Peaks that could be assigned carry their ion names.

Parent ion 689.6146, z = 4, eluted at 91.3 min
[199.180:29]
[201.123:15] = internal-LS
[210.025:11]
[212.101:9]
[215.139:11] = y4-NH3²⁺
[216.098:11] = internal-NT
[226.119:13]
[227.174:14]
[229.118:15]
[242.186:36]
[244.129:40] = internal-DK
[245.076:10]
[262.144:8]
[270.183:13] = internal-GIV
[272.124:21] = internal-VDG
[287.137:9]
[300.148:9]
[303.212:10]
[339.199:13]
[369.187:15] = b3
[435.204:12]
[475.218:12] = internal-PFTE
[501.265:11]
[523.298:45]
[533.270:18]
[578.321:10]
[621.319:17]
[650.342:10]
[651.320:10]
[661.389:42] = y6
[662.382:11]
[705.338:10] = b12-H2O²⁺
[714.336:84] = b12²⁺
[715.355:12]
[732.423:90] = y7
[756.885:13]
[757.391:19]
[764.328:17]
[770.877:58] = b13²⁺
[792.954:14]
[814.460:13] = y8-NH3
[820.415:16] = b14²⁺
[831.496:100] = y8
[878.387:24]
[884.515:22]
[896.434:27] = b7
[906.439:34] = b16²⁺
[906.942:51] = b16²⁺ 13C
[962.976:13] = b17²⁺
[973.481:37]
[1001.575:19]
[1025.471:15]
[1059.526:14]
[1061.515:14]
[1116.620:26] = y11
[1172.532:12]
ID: RPDKHFDPFTEGIVDGIVANTLSVK (prob. 0.90)
Formula: C124H195N33O38
Mass error: -1.7 ppm
Source protein: 1-phosphatidylinositol 4,5-bisphosphate phosphodiesterase beta-1 (PLCB1, Q9NQ66)
Precursor neutral mass: 2754.429 Da

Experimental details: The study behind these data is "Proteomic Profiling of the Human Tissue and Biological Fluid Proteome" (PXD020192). Organism: Homo sapiens. Sample details: material: medulla oblongata; clinical group: normal. The proteins were cleaved with trypsin. MS2 spectra: HCD, acquired on Q Exactive HF.